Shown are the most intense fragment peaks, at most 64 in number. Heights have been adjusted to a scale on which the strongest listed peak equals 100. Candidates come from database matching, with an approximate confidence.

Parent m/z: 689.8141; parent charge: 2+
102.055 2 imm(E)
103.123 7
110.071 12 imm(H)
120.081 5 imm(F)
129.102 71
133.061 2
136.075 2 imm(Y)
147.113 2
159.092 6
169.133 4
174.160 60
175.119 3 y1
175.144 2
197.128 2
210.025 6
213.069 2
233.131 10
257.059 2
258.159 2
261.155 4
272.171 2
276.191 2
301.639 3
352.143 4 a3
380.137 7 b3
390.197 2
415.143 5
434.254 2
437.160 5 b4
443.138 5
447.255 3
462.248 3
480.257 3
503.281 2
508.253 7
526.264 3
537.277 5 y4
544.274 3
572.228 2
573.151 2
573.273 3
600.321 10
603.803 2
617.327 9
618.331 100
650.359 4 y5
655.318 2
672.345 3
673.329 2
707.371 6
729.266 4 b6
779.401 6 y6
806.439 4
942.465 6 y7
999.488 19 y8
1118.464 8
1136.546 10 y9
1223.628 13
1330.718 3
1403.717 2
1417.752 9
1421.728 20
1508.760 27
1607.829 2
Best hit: C(pyrocam)VHGYEISQFR (likely)
Observed mass: 1377.614 Da

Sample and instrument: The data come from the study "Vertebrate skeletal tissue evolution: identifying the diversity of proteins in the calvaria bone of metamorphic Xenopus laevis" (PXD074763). Taxon: Xenopus laevis. Conditions of this sample: material: calvaria bone (frontoparietal); time: stage NF60 (metamorphic tadpole). Digest: trypsin. The instrument in this experiment was Q Exactive HF-X. Fragment m/z values are singly charged equivalents where a charge could be assigned, and as recorded otherwise.